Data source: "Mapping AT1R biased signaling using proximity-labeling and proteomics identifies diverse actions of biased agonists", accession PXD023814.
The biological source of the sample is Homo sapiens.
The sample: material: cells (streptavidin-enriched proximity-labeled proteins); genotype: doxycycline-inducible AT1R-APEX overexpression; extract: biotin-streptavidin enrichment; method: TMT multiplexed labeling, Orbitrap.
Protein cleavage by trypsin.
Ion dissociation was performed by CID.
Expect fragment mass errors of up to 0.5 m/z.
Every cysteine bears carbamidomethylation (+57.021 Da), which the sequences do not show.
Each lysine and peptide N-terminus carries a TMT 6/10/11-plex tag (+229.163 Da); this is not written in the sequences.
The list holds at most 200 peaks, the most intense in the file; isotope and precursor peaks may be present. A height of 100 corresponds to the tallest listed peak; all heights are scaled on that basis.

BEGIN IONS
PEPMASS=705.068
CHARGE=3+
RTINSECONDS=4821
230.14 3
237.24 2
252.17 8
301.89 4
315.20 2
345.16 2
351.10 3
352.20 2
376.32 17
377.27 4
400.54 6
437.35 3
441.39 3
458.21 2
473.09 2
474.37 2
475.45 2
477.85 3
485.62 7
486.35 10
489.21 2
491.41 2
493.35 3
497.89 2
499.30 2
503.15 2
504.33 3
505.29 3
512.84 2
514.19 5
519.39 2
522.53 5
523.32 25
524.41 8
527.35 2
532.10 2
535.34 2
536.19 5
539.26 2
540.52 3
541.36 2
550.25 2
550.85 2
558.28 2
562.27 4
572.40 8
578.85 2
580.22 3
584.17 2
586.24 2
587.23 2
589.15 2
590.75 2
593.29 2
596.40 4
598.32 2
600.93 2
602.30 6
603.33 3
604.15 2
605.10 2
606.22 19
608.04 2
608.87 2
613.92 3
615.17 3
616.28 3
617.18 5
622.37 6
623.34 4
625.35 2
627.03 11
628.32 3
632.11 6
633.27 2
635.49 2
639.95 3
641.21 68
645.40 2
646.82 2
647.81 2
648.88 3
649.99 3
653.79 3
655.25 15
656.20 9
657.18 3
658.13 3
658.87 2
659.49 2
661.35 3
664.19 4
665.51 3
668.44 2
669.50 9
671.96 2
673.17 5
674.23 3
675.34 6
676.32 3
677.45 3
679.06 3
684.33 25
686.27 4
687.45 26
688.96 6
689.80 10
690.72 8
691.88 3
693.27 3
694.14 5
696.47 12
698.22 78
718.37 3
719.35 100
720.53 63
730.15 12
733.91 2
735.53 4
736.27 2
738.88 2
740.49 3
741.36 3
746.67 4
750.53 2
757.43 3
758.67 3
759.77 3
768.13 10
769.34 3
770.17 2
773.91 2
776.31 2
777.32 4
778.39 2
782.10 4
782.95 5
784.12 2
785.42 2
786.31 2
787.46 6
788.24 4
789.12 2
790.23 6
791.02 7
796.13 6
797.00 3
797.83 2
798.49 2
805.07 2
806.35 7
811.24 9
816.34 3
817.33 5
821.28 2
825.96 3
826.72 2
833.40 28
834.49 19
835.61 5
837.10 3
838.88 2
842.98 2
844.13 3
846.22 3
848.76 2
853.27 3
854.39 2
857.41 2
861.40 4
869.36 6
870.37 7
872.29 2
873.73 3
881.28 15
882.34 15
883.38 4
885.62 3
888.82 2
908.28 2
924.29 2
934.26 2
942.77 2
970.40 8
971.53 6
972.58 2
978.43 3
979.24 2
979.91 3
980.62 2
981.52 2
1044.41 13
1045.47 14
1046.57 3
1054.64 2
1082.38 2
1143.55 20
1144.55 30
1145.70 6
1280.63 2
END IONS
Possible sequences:
1) YFDLIYVHNPVFK (confident)
Mods: only the fixed ones | Intensity explained: 38% | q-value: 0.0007 | Source protein: Hepatocyte growth factor receptor (MET, P08581) | Protein positions: 830-842 | Measured neutral mass: 2112.182 Da
Fragment annotation: 376.32 y(1); 377.27 y(1) 13C; 523.32 y(2); 524.41 y(2) 13C; 572.40 b(7) 2+; 622.37 y(3); 641.21 b(8) 2+; 655.25 b(3); 656.20 b(3) 13C; 698.22 b(9) 2+; 719.35 y(4); 730.15 y(10) 2+; 768.13 b(4); 833.40 y(5); 834.49 y(5) 13C; 881.28 b(5); 970.40 y(6); 971.53 y(6) 13C; 1044.41 b(6); 1143.55 b(7)